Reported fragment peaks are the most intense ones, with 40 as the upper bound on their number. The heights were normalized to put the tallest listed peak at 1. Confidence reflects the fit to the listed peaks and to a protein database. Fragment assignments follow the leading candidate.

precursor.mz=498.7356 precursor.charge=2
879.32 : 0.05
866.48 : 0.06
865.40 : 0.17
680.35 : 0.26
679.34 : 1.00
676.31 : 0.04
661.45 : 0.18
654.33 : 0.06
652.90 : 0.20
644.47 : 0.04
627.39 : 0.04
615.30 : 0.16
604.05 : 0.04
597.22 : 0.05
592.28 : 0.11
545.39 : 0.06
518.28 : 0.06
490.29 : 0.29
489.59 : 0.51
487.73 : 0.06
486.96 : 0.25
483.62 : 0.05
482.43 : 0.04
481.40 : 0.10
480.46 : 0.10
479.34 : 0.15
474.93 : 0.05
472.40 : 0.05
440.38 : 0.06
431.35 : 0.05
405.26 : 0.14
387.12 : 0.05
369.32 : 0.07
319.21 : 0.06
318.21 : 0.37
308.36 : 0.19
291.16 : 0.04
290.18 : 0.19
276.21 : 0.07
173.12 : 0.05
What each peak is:
479.34	y4
592.28	y5
679.34	y6
865.40	y7
318.21	b2
405.26	b3
518.28	b4
661.45	y6-H2O
387.12	b3-H2O
290.18	a2
489.59	p-H2O++
680.35	y6 M+1
866.48	y7 M+1
Candidate: MWSLSMNK, very high, 99%
Modifications: none | Theoretical neutral mass: 995.4569 Da | Precursor error: -0.2 ppm | Bonds covered: 4 of 7 | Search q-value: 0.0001 | Measured neutral mass: 995.457 Da | Stretches of unproven order: S5-K8

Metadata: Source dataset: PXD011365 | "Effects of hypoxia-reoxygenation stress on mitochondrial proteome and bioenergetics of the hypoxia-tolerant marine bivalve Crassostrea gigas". The sample was taken from Magallana gigas. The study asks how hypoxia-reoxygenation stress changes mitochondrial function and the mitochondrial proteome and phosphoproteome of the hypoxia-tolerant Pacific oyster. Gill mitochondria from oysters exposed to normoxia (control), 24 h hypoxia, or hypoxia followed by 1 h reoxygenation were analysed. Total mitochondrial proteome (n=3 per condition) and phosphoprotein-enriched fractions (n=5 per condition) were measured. Sample details: material: gill mitochondria; extract: phosphoprotein-enriched mitochondrial proteins. Proteolysis: trypsin. Low-resolution MS/MS; allow 0.5 m/z on fragment masses.